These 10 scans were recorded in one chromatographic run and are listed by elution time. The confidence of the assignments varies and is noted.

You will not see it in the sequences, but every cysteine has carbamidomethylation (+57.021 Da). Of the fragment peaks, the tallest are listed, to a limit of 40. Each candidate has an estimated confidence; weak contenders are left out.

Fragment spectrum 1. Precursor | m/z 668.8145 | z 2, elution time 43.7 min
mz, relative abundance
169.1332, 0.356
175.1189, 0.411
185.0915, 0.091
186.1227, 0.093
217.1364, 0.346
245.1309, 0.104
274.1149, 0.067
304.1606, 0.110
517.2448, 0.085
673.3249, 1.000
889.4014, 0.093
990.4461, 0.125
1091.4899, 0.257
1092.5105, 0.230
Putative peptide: IMTTTDPQTGDR at M+1
Estimated confidence: fairly high, 90%
Mods: none | Calculated mass: 1334.6136 Da | Bonds covered: 5 of 11 | Taxon: Ruegeria pomeroyi | Observed mass: 1335.614 Da (M+1 peak)
Fragment ions:
y6	673.32
y1	175.12
a2	217.14
y10	1091.49
y9	990.45
b2	245.13
y8	889.40

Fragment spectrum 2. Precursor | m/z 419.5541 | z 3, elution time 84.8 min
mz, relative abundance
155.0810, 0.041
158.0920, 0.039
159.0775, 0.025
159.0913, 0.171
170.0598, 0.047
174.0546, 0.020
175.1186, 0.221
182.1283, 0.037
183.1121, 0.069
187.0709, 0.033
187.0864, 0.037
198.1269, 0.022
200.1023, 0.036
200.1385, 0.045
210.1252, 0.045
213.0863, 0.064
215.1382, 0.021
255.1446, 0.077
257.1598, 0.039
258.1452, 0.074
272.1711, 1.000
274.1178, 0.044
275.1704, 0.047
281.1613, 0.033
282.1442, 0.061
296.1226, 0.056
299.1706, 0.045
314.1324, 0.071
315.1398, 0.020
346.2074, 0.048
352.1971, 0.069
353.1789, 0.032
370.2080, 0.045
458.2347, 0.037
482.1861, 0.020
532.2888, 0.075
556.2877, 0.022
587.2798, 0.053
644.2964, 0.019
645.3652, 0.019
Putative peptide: QVAAWLEADPR at M+1
Estimated confidence: high, 99%
Mods: none | Calculated mass: 1254.6357 Da | Bonds covered: 7 of 10 | Taxon: Ruegeria pomeroyi | Observed mass: 1255.640 Da (M+1 peak)
Fragment ions:
y2	272.17
y1	175.12
Imm-W	159.09
y2-NH3	255.14
b4-H2O	352.20
int DP	213.09
b3-NH3	282.14
y5	587.28
b2-H2O	210.13
a2	200.14
b4	370.21
b3	299.17
y1-NH3	158.09
y4	458.23
b3-H2O	281.16
int AD	187.07
b4-NH3	353.18
int AD-CO	159.08
b5	556.29

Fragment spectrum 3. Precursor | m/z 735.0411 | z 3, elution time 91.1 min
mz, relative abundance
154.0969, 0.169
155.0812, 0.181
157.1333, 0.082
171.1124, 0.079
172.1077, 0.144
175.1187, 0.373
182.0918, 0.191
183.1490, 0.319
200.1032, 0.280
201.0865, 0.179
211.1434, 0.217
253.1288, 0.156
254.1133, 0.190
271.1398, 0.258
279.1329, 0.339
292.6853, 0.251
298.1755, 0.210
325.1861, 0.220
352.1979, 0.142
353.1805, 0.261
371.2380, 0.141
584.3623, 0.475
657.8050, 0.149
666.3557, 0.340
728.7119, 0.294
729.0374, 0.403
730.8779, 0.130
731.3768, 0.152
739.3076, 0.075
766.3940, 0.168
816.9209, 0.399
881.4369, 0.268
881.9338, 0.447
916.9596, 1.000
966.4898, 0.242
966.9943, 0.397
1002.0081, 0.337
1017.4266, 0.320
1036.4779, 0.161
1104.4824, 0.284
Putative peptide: QAAVAETAEGYAVELDGRPVR at M+1
Estimated confidence: high, 99%
Mods: none | Calculated mass: 2201.1077 Da | Bonds covered: 11 of 20 | Taxon: Ruegeria pomeroyi | Observed mass: 2202.101 Da (M+1 peak)
Fragment ions:
y17^2	916.96
y5	584.36
y16^2+i	881.93
precursor-NH3^3	729.04
y15^2	816.92
y18^2+i	966.99
y1	175.12
y12^2	666.36
y19^2	1002.01
precursor-H2O^3	728.71
b2	200.10
y16^2	881.44
b4-NH3	353.18
b3	271.14
y5^2	292.69
y18^2	966.49
b2-H2O	182.09
b3-NH3	254.11
int AE	201.09
y14^2	766.39
b3-H2O	253.13
y13^2+i	731.38
a2	172.11
b4-H2O	352.20
y3	371.24
y13^2	730.88
int AV	171.11

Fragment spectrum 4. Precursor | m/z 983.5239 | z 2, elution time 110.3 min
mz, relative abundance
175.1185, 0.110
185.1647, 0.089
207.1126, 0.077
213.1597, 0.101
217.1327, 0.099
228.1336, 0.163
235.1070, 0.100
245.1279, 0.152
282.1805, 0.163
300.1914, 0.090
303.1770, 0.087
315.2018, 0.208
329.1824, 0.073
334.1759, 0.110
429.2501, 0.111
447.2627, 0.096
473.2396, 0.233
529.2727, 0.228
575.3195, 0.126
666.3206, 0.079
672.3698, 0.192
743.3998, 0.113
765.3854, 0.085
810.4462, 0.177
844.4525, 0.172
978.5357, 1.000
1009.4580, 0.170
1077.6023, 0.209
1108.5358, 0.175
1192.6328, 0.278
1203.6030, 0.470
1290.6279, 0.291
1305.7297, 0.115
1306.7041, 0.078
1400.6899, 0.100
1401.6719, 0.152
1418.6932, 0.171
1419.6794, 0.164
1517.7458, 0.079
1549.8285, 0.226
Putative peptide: LNTSPFIDVPAPLAPEQR at M+1
Estimated confidence: high, 99%
Mods: none | Calculated mass: 1964.0367 Da | Bonds covered: 10 of 17 | Taxon: Ruegeria pomeroyi | Observed mass: 1965.033 Da (M+1 peak)
Fragment ions:
y9	978.54
y11	1192.63
int PFID	473.24
y4	529.27
y14	1549.83
y10	1077.60
y7	810.45
int APL	282.18
b2	228.13
y1	175.12
y2	303.18
b3	329.18

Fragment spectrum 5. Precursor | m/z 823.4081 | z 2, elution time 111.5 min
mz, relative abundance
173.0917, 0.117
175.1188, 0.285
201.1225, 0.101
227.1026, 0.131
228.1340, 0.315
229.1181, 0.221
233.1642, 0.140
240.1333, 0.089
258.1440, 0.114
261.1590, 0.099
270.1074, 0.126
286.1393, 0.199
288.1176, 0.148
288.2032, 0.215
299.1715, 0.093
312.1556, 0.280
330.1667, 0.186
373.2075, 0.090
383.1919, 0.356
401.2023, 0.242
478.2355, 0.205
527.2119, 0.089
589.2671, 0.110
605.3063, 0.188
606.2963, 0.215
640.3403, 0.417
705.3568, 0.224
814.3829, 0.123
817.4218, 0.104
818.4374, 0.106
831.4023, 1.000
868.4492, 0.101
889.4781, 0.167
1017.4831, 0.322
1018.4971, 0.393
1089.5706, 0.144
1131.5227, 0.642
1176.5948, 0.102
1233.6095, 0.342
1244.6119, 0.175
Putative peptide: LDTAINWPEGMELR at M+1
Estimated confidence: high, 99%
Mods: none | Calculated mass: 1643.7977 Da | Bonds covered: 9 of 13 | Taxon: Ruegeria pomeroyi | Observed mass: 1644.802 Da (M+1 peak)
Fragment ions:
y7	831.40
y9	1131.52
b4-H2O	383.19
y8	1017.48
int IN	228.13
y1	175.12
b3-H2O	312.16
b4	401.20
b2	229.12
y2	288.20
y5	605.31
b3	330.17
y10	1244.61
int DTA	288.12
int PE	227.10
int DTA-H2O	270.11
int TA	173.09
a2	201.12
int AIN	299.17
a4	373.21

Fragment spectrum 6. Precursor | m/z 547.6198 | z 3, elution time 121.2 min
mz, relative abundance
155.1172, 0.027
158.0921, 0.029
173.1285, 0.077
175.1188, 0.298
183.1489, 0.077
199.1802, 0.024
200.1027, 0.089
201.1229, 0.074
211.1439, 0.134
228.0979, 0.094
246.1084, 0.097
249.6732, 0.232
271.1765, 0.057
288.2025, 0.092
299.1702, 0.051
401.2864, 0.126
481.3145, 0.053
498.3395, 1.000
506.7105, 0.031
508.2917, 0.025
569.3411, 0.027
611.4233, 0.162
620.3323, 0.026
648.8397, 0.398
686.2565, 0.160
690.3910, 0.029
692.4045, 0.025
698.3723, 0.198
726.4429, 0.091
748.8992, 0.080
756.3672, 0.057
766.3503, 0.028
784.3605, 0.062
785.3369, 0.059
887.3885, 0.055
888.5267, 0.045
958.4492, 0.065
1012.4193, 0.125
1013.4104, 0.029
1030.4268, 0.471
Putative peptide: none found
Observed mass: 1639.838 Da

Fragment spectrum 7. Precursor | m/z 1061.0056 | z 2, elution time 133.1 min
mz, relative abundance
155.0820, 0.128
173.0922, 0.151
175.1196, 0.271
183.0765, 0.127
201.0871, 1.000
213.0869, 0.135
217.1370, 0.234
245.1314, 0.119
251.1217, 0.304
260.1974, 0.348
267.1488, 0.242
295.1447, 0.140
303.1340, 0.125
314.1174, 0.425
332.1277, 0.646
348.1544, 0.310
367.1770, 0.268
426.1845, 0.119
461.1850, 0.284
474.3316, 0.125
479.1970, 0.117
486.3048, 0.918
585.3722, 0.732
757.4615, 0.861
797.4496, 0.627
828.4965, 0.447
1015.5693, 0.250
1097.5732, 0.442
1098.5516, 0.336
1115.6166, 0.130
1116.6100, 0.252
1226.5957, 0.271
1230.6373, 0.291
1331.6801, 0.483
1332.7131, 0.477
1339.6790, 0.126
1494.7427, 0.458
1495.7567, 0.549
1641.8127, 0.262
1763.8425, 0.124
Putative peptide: EAMFFYTDTADAPWTIIK at M+1
Estimated confidence: high, 99%
Mods: none | Calculated mass: 2118.9972 Da | Bonds covered: 11 of 17 | Taxon: Ruegeria pomeroyi | Observed mass: 2119.997 Da (M+1 peak)
Fragment ions:
b2	201.09
y6	757.46
b3	332.13
y13+i	1495.76
y12	1331.68
y13	1494.74
y7	828.50
b3-H2O	314.12
y2	260.20
y11	1230.64
b4-H2O	461.19
y14	1641.81
int FF-CO	267.15
a2	173.09
int FF	295.14
y10	1115.62
b2-H2O	183.08
y4	474.33
int MFF	426.18
b4	479.20

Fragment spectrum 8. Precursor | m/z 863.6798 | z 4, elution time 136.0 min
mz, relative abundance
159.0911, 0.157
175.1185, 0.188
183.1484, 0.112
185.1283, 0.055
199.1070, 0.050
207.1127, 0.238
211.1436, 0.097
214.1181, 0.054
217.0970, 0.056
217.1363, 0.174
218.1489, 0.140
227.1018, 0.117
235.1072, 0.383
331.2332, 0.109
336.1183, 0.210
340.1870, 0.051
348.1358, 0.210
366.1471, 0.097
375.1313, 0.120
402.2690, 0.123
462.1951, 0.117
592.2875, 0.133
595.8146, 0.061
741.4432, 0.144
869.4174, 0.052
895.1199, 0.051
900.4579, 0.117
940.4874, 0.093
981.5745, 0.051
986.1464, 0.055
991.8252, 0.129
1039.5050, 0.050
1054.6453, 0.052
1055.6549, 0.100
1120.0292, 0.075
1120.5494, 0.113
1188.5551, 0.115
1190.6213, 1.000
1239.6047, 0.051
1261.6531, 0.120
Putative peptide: FSMLDGTPILHYMGCSTFSNHTVLPEIALAK at M+1
Estimated confidence: fairly high, 90%
Mods: only the fixed ones | Calculated mass: 3449.6822 Da | Bonds covered: 10 of 30 | Observed mass: 3450.690 Da (M+1 peak)
Fragment ions:
b2	235.11
a2	207.11
b3-H2O	348.14
y7	741.44
y2	218.15
y4	402.27
y24^3	900.46
y21^2	1188.56
y3	331.23
y10+i	1055.65
b3	366.15
y20^2	1120.03
b2-H2O	217.10
y10	1054.65
int LPE	340.19

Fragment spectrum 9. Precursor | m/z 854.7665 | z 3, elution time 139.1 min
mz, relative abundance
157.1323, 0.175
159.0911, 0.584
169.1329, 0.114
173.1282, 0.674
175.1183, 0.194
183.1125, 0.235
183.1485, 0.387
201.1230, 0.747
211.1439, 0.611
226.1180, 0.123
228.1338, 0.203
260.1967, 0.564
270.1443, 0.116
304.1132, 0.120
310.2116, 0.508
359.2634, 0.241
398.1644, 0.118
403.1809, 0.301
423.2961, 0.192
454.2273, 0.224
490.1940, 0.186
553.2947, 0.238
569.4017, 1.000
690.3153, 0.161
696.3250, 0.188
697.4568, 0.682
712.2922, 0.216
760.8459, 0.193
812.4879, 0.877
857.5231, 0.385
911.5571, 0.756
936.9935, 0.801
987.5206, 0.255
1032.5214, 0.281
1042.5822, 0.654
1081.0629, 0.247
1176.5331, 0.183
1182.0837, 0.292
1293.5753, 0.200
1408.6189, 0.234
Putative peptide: VTSDWTPGDQLANLMVDGAPLVLK plus a sodium ion in place of a proton (+21.982 Da), site not determined
Estimated confidence: fairly high, 90%
Taxon: Ruegeria pomeroyi | Observed mass: 2561.278 Da
Fragment ions:
y5	569.40
y8	812.49
y18^2	936.99
y9	911.56
b2	201.12
y7	697.46
a2	173.13
y10	1042.58
int PL	211.14
Imm-W	159.09
y2	260.20
int PLV	310.21
int PL-CO	183.15
b4	403.18
y19^2	987.52
y3	359.26
b2-H2O	183.11
int NL	228.13
b12	1293.58
int PLVL	423.30
int TSDW	490.19
b6	690.32
int GAP	226.12
int TSD	304.11
b3-H2O	270.14

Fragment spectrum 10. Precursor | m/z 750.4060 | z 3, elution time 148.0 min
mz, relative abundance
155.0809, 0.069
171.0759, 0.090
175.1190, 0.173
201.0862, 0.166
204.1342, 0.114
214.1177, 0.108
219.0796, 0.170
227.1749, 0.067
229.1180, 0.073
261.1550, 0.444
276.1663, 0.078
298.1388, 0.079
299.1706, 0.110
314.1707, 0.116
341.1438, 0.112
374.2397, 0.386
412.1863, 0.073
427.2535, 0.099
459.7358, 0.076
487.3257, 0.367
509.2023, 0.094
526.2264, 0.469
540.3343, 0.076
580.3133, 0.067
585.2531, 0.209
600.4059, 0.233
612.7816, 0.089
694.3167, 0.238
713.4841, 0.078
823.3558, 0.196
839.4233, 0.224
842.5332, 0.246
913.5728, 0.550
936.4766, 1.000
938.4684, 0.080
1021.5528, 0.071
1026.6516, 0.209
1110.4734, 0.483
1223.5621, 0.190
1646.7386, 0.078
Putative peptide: PGGENAPAEATDLIAELLLLGGK
Estimated confidence: high, 99%
Mods: none | Calculated mass: 2248.1951 Da | Bonds covered: 15 of 22 | Taxon: Ruegeria pomeroyi | Observed mass: 2248.196 Da
Fragment ions:
y9	913.57
b12	1110.47
b6	526.23
y3	261.16
y4	374.24
y5	487.33
y8	842.53
b8	694.32
y6	600.41
int PAEATD	585.25
y10	1026.65
b9	823.36
b13	1223.56
int AE	201.09
int IAE	314.17
y2	204.13
b4	341.14
int LIAE	427.25
b6-NH3	509.20
int PAE	298.14
y7	713.48
int DL	229.12
b2	155.08
int LI	227.17

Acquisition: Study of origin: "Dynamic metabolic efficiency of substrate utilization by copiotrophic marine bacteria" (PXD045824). The study covers Alteromonas macleodii and Ruegeria pomeroyi DSS-3. Recorded for this sample: strain: DSS-3; material: cells; medium: acetate. The protein sample was treated with trypsin for digestion. For these measurements the instrument was Orbitrap Fusion.